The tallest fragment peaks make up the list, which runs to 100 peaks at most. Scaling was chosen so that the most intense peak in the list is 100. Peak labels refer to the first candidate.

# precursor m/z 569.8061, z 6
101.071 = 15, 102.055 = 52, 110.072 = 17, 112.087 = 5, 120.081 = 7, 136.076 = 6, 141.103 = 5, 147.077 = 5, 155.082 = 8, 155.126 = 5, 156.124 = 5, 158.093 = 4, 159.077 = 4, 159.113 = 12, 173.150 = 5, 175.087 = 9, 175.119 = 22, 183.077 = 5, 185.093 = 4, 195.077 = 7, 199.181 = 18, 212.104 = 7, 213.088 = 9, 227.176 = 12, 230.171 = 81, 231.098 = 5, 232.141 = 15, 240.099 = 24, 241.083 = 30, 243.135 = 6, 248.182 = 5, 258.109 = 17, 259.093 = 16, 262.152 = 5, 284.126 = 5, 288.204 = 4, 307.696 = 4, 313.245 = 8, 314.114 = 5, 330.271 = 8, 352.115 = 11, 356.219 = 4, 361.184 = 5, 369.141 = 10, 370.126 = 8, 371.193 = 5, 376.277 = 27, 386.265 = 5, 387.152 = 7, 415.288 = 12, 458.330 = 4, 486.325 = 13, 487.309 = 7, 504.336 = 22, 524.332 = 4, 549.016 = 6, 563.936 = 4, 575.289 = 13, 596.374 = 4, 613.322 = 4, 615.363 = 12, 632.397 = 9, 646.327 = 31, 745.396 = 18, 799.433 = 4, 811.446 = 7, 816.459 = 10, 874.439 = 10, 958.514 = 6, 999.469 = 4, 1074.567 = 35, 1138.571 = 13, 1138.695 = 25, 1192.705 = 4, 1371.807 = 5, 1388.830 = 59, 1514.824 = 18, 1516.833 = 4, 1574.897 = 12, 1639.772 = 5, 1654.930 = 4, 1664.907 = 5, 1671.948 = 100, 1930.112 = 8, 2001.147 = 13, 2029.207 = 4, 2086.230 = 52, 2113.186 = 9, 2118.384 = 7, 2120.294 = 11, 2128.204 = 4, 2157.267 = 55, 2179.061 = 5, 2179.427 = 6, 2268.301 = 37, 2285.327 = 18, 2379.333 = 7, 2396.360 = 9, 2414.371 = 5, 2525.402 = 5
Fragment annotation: {"y1 +R": 175.12, "y2 +G": 232.14, "y3 +E": 361.18, "y8": 1388.83, "y10 +GE": 1574.90, "y11 +P": 1671.95, "y12 +K[TMT6plex]": 2029.21, "y13 +G": 2086.23, "y14 +A": 2157.27, "y15 +Q": 2285.33, "y16 +E": 2414.37, "b2 +IL": 227.18, "b3 +E": 356.22, "b5 +QE": 613.32, "y1-NH3": 158.09, "y8-NH3": 1371.81, "y11-NH3": 1654.93, "y15-NH3": 2268.30, "y16-H2O": 2396.36, "y17-H2O": 2525.40, "a2": 199.18, "internal PGE": 284.13, "internal EQE-H2O": 369.14, "internal LEQ": 371.19, "internal EQE": 387.15, "internal AGK[TMT6plex]": 486.33, "imm. Q": 101.07, "imm. E": 102.06, "imm. R-NH3": 112.09, "cleaved tag": 230.17}
Possible peptides: {"ILEQEEEEEQAGK[TMT6plex]PGEPSK[TMT6plex]K[TMT6plex]EEGR": "99%"}
Modifications: a TMT 6/10/11-plex tag on K13, a TMT 6/10/11-plex tag on K19 and a TMT 6/10/11-plex tag on K20
Backbone bonds with an ion: 14 of 23
Protein: Serrate RNA effector molecule homolog (SRRT, Q9BXP5)
Protein positions: 267-290
Organism: Homo sapiens
Neutral mass: 3412.793 Da
Stretches of unproven order: Q4-E5, G15-E16, P17-E21

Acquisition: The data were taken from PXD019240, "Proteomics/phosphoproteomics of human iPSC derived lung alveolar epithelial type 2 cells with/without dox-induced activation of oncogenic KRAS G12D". Organism: Homo sapiens. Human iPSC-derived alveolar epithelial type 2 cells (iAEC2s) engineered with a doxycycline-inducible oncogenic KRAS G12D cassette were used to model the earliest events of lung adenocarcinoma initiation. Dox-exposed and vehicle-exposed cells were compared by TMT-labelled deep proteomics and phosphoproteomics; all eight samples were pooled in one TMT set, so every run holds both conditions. Sample details: strain: iPSC line with NKX2-1 GFP and SFTPC tdTomato reporters; material: iPSC-derived alveolar epithelial type 2 cells; genotype: doxycycline-inducible KRAS G12D in AAVS1; extract: whole proteome; tmt mix: doxycycline vs vehicle. The proteins underwent trypsin digestion. Mass spectrometer used: Q Exactive HF-X. Fragment peaks have been charge-reduced to 1+ wherever their charge could be determined.